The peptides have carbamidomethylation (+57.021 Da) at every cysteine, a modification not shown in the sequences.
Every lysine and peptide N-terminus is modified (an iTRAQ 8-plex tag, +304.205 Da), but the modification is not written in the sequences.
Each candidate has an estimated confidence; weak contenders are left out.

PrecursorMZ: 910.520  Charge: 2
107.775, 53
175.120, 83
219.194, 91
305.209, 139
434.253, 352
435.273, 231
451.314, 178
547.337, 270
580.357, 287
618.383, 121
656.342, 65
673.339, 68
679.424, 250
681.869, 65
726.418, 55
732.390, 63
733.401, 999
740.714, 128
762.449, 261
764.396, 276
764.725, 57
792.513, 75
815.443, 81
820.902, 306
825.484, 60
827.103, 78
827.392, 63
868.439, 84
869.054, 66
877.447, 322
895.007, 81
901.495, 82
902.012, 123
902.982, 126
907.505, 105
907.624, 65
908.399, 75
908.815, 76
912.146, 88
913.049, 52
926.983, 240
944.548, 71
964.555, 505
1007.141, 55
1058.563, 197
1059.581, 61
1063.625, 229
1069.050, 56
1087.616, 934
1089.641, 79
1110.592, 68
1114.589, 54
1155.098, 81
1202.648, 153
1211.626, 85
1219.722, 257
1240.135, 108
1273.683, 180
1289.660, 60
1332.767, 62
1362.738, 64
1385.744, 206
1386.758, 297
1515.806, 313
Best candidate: EIADPIDLVDIFR
Est. probability: 0.90
Modifications: only the fixed ones | Elemental formula: C76[13C]7H134N19[15N]O25 | Calculated monoisotopic mass: 1819.0034 Da | Explained intensity: 43% | Organism: Phaeodactylum tricornutum
Ion assignments: y1 (175.120) | b1 (434.253) | y3 (435.273) | b2 (547.337) | b3 (618.383) | b4 (733.401) | y6 (762.449) | p-H2O 2+ (901.495) | p-NH3 2+ (902.012) | b7 (1058.563) | y9 (1087.616) | y10 (1202.648) | y11 (1273.683) | b10 (1385.744) | y12 (1386.758)

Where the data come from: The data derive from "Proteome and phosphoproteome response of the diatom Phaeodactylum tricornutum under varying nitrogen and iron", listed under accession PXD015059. The material is from Phaeodactylum tricornutum. Trypsin digestion, iTRAQ 8-plex labelling, fractionation, IMAC phosphopeptide enrichment for phospho runs, LC-MS/MS on LTQ Orbitrap Velos or Velos Pro. Experimental condition: material: cells. Digested with trypsin. Instrument of acquisition: LTQ Orbitrap Velos.